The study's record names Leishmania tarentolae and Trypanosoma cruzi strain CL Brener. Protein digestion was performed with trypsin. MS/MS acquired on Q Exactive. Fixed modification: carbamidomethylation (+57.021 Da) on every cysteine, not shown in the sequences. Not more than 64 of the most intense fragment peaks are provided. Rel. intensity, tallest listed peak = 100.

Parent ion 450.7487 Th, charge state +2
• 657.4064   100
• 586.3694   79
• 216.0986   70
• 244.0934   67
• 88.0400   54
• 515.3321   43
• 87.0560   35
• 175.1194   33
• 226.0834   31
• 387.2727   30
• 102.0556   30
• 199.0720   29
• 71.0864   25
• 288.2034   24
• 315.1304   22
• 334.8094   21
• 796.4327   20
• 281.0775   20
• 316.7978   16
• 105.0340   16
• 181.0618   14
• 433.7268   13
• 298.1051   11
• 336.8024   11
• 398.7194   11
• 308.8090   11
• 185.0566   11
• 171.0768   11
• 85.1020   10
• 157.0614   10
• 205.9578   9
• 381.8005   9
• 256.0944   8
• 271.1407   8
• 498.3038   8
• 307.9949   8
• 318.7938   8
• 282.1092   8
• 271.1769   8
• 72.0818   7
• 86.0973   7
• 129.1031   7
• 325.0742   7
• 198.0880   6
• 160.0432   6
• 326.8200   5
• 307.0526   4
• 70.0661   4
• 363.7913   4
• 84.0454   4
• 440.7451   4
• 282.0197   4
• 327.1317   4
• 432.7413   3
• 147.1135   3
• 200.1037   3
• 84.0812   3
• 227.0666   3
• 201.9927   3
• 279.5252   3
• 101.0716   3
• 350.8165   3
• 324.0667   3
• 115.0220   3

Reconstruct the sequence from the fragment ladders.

The precursor at m/z 450.7487, charge 2+, has a neutral mass of 899.483 Da.

Reading from the C-terminal end, the y series starts at water plus a proton (19.018):
y1 175.1194: +156.1016 = R
y2 288.2034: +113.0840 = L/I
y3 387.2727: +99.0693 = V
y4 515.3321: +128.0594 = Q
y5 586.3694: +71.0373 = A
y6 657.4064: +71.0370 = A
Difference between MH+ and the last y ion: 243.08 = a gap, perhaps D + Q, or E + N, or G + W

We read the b series from the N-terminus, starting from a proton (1.007):
b2 244.0934: +243.0861 = a gap, perhaps D + Q, or E + N, or G + W
b3 315.1304: +71.0370 = A

Result: <gap 243.0861>AAQVLR, incomplete where a mass is shown. L = Leu or Ile.

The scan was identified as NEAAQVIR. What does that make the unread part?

243.0861 Da is NE, whose residues add up to 243.086.
Peptide mass: 899.482 Da (calculated).

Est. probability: 0.99
Annotated peaks:
- 72.0818: imm. V
- 84.0454: imm. E-H2O
- 86.0973: imm. L/I
- 87.0560: a1
- 101.0716: imm. Q
- 102.0556: imm. E
- 175.1194: y1
- 200.1037: internal AQ
- 216.0986: a2
- 226.0834: b2-H2O
- 227.0666: b2-NH3
- 244.0934: b2
- 271.1407: internal AAQ
- 271.1769: y2-NH3
- 288.2034: y2
- 298.1051: b3-NH3
- 315.1304: b3
- 387.2727: y3
- 498.3038: y4-NH3
- 515.3321: y4
- 586.3694: y5
- 657.4064: y6